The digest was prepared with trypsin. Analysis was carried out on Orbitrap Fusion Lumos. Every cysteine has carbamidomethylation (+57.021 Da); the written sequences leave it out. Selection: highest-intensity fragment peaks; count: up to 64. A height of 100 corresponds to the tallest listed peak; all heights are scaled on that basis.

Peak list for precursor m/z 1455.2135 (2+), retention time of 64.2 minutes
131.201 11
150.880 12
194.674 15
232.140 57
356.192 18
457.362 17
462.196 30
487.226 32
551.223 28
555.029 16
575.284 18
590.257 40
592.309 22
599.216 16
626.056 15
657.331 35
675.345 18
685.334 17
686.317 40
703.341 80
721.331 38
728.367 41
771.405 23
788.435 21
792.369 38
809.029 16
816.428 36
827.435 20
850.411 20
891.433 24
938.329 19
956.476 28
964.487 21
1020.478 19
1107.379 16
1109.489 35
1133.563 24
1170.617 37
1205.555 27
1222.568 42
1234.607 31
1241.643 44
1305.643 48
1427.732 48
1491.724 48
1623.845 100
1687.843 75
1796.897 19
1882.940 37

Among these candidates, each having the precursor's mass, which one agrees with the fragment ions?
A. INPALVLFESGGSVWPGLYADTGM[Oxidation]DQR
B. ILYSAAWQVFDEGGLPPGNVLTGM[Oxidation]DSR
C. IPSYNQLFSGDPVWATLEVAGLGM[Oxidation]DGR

Which one? C, IPSYNQLFSGDPVWATLEVAGLGM[Oxidation]DGR. Compare the matched b and y ions: 0 for A, 0 for B and 15 for C.

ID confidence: high, 99%
Identified fragments:
232.140 → y2+
356.192 → NQL internal
462.196 → PSYN internal
487.226 → y5-CH4SO+
551.223 → y5+
575.284 → b5+
590.257 → PSYNQ internal
657.331 → y7-CH4SO+
675.345 → a6+
685.334 → b6-H2O+
686.317 → b6-NH3+
703.341 → b6+
721.331 → y7+
728.367 → y8-CH4SO+
792.369 → y8+
816.428 → b7+
827.435 → y9-CH4SO+
891.433 → y9+
956.476 → y10-CH4SO+
1020.478 → y10+
1133.563 → y11+
1170.617 → y12-CH4SO+
1205.555 → b11-NH3+
1222.568 → b11+
1234.607 → y12+
1241.643 → y13-CH4SO+
1305.643 → y13+
1427.732 → y14-CH4SO+
1491.724 → y14+
1623.845 → y16-CH4SO+
1687.843 → y16+
1882.940 → y19-CH4SO+